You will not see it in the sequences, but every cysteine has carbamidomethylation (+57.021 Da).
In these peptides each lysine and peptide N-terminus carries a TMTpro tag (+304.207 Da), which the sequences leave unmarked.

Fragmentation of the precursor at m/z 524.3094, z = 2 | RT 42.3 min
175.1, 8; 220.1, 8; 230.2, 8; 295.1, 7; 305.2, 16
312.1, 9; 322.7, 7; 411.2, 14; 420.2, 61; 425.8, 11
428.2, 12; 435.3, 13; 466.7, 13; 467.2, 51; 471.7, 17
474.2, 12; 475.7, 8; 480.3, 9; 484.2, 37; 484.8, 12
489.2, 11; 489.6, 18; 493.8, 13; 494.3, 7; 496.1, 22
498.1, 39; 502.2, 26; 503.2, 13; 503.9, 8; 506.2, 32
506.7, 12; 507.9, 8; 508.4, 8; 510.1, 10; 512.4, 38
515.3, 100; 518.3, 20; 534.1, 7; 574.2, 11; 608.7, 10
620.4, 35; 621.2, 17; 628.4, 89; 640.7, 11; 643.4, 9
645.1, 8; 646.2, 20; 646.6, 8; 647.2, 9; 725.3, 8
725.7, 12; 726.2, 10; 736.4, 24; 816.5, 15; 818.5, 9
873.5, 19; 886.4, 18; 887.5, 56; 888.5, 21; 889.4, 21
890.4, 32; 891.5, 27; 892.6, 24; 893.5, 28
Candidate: DLSPVGR (prob. 98%)
Formula: C39[13C]7H79N11[15N]2O14 | Monoisotopic mass: 1046.6045 Da | Order taken from the database: L2-S3, P4-V5
Peak labels:
175.1: y1
420.2: b1
428.2: y4
620.4: b3
621.2: b3+i
628.4: y6
816.5: b5
873.5: b6

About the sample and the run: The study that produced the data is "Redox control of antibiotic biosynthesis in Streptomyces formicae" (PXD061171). The sample material stems from Streptomyces formicae. Sample conditions: material: whole-cell biomass; medium: SFM agar; time: 5 days growth. For digestion, trypsin was used. Data were collected with CID fragmentation on Orbitrap Eclipse. The fragment scans are low resolution (about ±0.5 m/z).